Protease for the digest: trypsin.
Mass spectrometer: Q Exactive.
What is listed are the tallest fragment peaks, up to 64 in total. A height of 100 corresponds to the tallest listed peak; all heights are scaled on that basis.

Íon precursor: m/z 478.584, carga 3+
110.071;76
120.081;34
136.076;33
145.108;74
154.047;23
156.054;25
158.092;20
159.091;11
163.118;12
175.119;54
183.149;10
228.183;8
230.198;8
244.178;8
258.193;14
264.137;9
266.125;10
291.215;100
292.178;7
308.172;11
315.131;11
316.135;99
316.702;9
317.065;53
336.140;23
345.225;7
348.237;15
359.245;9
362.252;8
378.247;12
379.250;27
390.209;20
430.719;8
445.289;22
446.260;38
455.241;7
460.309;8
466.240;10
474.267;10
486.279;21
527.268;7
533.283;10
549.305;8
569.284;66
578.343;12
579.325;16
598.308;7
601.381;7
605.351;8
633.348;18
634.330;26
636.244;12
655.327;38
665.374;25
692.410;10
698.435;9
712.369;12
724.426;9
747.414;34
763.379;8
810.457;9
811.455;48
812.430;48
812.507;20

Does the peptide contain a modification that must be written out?
Yes, as follows: an iTRAQ 4-plex tag on the N-terminus.

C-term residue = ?
That is arginine (R).

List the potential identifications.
{"[iTRAQ4plex]-YFNPIGAHASGR": "99%"}

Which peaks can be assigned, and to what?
{"immonium H": 110.07, "immonium F": 120.08, "immonium Y": 136.08, "whole tag": 145.11, "y1-NH3": 158.09, "y1": 175.12, "y5++": 264.14, "int(GAH)": 266.13, "b1": 308.17, "y4": 390.21, "b2": 455.24, "y5": 527.27, "b3": 569.28, "y6": 598.31, "y7": 655.33}

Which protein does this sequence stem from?
UDP-glucose 4-epimerase (Gale, Q8R059), residues 184 to 195.

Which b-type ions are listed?
b1, b2 and b3.

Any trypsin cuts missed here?
Zero.